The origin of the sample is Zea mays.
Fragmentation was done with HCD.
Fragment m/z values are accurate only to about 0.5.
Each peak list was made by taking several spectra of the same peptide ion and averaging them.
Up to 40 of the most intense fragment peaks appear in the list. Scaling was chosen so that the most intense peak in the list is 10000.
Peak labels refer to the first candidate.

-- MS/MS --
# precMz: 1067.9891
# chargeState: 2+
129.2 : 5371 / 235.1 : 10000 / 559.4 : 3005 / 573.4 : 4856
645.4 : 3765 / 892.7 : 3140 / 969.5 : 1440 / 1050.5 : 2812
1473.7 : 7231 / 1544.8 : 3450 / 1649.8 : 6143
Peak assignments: 559.4 is y5+ | 1473.7 is y13+ | 1544.8 is y14+ +A | 129.2 is y1-H2O+ | 573.4 is b5-H2O+ | 645.4 is b6-NH3+
Rank 1: ELPHNAPDNMQTDIAEDPK
Confidence in the match: 60%
Competing matches: other [40%]